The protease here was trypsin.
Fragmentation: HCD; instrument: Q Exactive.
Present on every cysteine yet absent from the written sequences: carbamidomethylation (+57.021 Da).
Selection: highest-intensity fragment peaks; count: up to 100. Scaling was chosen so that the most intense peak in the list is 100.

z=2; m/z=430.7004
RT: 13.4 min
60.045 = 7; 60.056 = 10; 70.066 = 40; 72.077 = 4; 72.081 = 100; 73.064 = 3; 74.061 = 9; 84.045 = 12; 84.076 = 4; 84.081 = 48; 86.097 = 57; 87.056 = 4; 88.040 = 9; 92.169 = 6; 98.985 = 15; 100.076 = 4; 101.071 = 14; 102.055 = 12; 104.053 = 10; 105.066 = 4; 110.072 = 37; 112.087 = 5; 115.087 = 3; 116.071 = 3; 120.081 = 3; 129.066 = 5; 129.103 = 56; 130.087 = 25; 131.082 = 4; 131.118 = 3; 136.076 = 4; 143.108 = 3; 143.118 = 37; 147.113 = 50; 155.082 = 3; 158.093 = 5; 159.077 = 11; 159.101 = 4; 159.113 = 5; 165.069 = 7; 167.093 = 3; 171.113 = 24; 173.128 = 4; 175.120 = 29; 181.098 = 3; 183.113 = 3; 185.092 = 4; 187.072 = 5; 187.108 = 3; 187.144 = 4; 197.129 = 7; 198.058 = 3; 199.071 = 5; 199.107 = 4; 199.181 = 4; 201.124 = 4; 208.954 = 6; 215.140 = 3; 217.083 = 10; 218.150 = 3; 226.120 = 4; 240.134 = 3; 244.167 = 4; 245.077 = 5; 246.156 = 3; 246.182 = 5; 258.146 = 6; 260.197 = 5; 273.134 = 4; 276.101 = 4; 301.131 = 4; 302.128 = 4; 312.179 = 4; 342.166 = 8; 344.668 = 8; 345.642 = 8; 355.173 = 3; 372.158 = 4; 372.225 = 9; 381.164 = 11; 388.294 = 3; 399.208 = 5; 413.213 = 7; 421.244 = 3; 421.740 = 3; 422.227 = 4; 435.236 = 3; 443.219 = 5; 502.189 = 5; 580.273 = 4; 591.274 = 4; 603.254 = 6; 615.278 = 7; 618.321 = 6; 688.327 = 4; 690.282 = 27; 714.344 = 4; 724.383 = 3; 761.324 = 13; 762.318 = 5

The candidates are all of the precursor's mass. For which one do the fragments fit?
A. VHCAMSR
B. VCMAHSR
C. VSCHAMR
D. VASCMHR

Choice D, VASCMHR. Matched b and y ions: 3 for A, 4 for B, 4 for C and 11 for D.

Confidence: 98%
Annotated peaks:
y1	175.120
y2	312.179
y3	443.219
y4	603.254
y4^2	302.128
y5	690.282
y5^2	345.642
y6	761.324
y6^2	381.164
b2	171.113
b3	258.146
y1-NH3	158.093
y6-H2O^2	372.158
b3-H2O	240.134
a2	143.118
immonium S	60.045
immonium V	72.081
immonium M	104.053
immonium H	110.072
immonium R-NH3	112.087